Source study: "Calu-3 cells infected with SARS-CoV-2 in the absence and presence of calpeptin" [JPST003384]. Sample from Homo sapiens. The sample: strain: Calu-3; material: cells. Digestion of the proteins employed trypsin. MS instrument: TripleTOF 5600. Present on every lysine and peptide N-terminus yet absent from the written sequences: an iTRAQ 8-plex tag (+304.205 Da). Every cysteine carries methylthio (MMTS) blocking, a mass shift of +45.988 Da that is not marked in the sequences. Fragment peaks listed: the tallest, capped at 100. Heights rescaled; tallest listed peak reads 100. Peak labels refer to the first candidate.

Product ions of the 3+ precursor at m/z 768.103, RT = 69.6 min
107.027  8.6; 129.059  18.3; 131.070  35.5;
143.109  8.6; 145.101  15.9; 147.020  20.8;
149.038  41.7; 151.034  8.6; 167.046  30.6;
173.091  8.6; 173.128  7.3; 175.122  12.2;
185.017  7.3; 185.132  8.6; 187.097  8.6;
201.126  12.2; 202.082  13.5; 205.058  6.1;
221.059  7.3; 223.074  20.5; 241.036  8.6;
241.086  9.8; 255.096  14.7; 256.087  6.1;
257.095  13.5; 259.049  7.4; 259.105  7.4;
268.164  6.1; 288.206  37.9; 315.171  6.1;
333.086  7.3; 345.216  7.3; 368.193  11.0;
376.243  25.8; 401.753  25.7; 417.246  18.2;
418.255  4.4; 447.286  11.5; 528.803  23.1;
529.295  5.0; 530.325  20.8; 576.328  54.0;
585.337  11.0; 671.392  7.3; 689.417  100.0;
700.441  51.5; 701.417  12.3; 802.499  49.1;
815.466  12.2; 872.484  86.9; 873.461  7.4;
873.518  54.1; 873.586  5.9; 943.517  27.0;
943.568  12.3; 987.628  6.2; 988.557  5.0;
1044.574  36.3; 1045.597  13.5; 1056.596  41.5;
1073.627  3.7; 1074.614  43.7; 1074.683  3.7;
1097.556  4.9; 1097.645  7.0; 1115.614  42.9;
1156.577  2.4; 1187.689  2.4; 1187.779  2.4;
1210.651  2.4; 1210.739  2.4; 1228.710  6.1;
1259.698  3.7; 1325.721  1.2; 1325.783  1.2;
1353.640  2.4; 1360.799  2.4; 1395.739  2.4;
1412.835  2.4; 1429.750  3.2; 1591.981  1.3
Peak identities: 175.122 y1, 288.206 y2, 417.246 y3, 530.325 y4, 700.441 y6, 815.466 y7, 872.484 y8, 943.517 y9, 1044.574 y10, 1115.614 y11, 1228.710 y12, 1429.750 y14, 376.243 b1, 447.286 b2, 576.328 b3, 689.417 b4, 802.499 b5, 873.518 b6, 1074.614 b8, 1187.689 b9, 671.392 b4-H2O, 1056.596 b8-H2O, 173.091 int(AT), 202.082 int(NS)
Proposed peptide: AAELIANSLATAGDGLIELR [very high, 99%]
Formula: C93[13C]7H172N27[15N]O33; Calculated monoisotopic mass: 2301.2847 Da; Share of listed intensity explained: 58%; Bonds covered: 17 of 19; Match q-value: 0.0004; Organism: Homo sapiens